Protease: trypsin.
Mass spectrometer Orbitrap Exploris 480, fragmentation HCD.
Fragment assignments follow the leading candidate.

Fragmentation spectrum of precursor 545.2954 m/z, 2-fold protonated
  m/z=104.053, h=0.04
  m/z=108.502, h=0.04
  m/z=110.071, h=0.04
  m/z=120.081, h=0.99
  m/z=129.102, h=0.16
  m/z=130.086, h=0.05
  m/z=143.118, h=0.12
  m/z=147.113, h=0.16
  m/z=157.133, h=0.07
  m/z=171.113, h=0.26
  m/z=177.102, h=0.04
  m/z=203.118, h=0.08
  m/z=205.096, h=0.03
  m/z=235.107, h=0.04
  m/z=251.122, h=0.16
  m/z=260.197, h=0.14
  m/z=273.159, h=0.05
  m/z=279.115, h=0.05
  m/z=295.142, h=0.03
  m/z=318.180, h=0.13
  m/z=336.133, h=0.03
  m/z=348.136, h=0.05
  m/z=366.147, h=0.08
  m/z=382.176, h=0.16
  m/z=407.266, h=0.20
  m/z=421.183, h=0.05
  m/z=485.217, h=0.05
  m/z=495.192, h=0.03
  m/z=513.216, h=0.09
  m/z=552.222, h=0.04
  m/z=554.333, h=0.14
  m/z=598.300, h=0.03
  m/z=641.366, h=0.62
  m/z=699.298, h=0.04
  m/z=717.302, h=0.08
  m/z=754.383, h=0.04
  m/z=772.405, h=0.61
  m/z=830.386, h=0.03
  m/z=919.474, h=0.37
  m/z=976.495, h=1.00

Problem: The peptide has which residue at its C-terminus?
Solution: K (lysine).

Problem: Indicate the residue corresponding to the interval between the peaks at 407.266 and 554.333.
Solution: The interval measures 147.067 and matches phenylalanine (F), residue mass 147.068.

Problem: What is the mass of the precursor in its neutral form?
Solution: 1088.576 Da, found by subtracting 1.00728 from the m/z and multiplying the difference by 2.

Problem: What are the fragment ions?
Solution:
y1	147.11
y2	260.20
y3	407.27
y4	554.33
y5	641.37
y6	772.41
y7	919.47
y8	976.50
b2	171.11
b3	318.18
b7	830.39
y1-H2O	129.10
y1-NH3	130.09
a2	143.12
internal GF-CO	177.10
internal GF	205.10
internal SF	235.11
internal FM-CO	251.12
internal FM	279.12
internal FF	295.14
internal FMS-H2O	348.14
internal FMS	366.15
internal SFF	382.18
internal FMSF	513.22
imm. M	104.05
imm. F	120.08

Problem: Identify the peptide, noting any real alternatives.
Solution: LGFMSFFIK
P(correct): 99%

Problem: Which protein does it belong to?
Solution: Dihydrolipoyllysine-residue succinyltransferase (Amuc_1692, B2UM66), residues 193 to 201.